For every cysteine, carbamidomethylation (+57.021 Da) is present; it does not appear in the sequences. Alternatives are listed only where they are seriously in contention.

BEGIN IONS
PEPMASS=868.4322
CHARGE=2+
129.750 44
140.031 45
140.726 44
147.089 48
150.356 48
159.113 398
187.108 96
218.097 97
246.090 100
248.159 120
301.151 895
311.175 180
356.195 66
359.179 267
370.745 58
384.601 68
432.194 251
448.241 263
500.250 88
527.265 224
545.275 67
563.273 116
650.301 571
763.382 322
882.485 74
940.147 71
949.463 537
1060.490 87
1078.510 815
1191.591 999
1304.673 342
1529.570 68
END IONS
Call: SVNMLLEWLSDAETK
Estimated confidence: 99%
Chemical formula: C76H122N18O26S
Calculated mass: 1734.8498 Da
Precursor error: +0.0 ppm
Bond coverage: 11 of 14
Neutral mass: 1734.850 Da
Interpreted peaks:
* 1191.59 = y10+
* 301.15 = b3+
* 1078.51 = y9+
* 650.30 = y6+
* 949.46 = y8+
* 159.11 = a2+
* 1304.67 = y11+
* 763.38 = y7+
* 448.24 = y4+
* 432.19 = b4+
* 527.27 = b5-H2O+
* 248.16 = y2+
* 563.27 = y5+
* 246.09 = internal NM
* 218.10 = internal NM-CO
* 187.11 = b2+
* 1060.49 = y9-H2O+
* 545.28 = b5+

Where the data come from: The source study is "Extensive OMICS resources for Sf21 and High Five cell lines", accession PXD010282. Organisms in this study: Spodoptera frugiperda and Trichoplusia ni. Experimental condition: strain: High Five; material: cells; extract: tryptic peptides, high pH reversed-phase prefractionated; method: MaxQuant Andromeda peak list, HCD FTMS. Cleaved with trypsin. Charge deconvolution was applied to those fragments whose charge was readable.